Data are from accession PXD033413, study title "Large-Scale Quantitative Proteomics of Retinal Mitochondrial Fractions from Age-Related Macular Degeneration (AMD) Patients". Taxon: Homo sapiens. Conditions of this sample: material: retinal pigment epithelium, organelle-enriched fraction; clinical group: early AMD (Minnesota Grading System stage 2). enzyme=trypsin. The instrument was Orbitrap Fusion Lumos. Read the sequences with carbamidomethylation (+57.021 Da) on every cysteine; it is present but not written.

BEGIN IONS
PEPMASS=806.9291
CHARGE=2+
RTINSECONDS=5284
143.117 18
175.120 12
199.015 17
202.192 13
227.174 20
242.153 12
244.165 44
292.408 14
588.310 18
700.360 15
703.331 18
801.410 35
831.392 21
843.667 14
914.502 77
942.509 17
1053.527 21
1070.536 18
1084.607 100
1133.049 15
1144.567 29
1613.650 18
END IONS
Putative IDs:
1) LLLEEALQDSPQTR (confidence 90%)
PTMs: none
Monoisotopic mass: 1611.8468 Da
Error: -2.0 ppm
Share of listed intensity explained: 21%
Backbone bonds with an ion: 6 of 13
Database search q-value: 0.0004
Protein match: DCC-interacting protein 13-beta (APPL2, Q8NEU8)
Protein's organism: Homo sapiens
Precursor neutral mass: 1611.844 Da
Assigned peaks:
- 175.120: y1
- 227.174: b2
- 588.310: y5
- 703.331: y6
- 831.392: y7
- 1144.567: y10